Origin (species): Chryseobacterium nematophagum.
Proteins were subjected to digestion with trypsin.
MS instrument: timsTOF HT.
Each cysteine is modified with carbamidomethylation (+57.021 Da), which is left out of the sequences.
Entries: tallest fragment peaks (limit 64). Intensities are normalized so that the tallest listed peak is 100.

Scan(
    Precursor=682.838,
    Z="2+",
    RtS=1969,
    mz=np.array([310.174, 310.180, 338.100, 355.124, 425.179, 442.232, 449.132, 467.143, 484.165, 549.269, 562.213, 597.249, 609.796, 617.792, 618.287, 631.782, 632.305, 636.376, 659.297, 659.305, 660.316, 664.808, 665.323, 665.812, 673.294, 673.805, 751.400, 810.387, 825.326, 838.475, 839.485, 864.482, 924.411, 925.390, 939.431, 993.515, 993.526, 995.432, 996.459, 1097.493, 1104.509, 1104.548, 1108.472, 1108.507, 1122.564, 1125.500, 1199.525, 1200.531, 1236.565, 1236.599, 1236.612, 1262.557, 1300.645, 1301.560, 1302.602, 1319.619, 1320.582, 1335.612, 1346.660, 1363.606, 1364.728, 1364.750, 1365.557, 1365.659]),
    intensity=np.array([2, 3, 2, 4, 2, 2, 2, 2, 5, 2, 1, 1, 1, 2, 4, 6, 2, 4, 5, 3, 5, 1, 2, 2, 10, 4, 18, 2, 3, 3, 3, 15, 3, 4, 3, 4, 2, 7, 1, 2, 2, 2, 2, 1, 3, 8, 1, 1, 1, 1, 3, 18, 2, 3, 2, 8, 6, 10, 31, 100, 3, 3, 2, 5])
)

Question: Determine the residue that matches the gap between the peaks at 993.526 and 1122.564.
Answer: The peaks are 129.038 apart, matching glutamate (E) with residue mass 129.043.

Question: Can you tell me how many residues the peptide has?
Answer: A total of 11 residues.

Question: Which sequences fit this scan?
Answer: QNEEIDNVIYK
Posterior probability: 99%

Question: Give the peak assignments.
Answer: 310.17 y2 | 355.12 b3-NH3 | 484.17 b4-NH3 | 597.25 b5-NH3 | 636.38 y5 | 751.40 y6 | 864.48 y7 | 924.41 b8-H2O | 925.39 b8-NH3 | 993.53 y8 | 1104.55 y9-H2O | 1122.56 y9 | 1236.61 y10

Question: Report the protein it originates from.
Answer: T9SS C-terminal target domain-containing protein (D1632_18005, A0A3M7L8A7), residues 37 to 47.

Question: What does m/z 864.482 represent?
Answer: The peak at m/z 864.482 comes from y7, that is, the last 7 residues (IDNVIYK), charge 1+.

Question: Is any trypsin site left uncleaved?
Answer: Zero missed sites.